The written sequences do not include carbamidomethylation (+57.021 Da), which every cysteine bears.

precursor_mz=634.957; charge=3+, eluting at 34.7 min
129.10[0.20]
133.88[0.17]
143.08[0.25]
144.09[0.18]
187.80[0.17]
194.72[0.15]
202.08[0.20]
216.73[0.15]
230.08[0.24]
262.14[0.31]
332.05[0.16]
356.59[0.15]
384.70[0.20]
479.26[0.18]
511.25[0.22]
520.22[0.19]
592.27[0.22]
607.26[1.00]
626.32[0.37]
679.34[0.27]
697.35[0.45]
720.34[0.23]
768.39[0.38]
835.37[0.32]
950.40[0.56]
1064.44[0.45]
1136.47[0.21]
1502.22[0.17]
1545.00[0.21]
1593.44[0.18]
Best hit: EKAEPAAAANDDLSEEDK (prob. 99%)
Formula: C77H123N21O35; Bonds covered: 10 of 17; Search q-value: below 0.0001; Source protein: 26S proteasome non-ATPase regulatory subunit 2 (LOC113499000, A0A7E5W4C9); Residues: 13-30; Neutral mass: 1901.849 Da
Annotated peaks:
ion	m/z
y2	262.14
y4	520.22
y5	607.26
y6	720.34
y7	835.37
y8	950.40
y9	1064.44
b6	626.32
b7	697.35
b8	768.39
b8(2+)	384.70
b12(2+)	592.27
y1-H2O	129.10
b7-H2O	679.34
int. AA	143.08
int. ND-CO	202.08
int. ND	230.08

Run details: The analysed material came from Trichoplusia ni. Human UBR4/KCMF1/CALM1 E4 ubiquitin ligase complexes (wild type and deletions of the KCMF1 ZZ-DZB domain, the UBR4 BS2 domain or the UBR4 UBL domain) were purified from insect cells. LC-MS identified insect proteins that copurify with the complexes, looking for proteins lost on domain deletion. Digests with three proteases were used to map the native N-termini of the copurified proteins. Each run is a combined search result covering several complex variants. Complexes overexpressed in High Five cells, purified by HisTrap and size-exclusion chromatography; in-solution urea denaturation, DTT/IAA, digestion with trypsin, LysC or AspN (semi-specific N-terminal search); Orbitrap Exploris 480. Conditions of this sample: strain: High Five cells; material: purified recombinant human UBR4/KCMF1/CALM1 complex with copurified insect proteins; extract: HisTrap affinity and size-exclusion purification. The proteins were cleaved with trypsin. The instrument was Orbitrap Exploris 480, and the fragmentation method was HCD.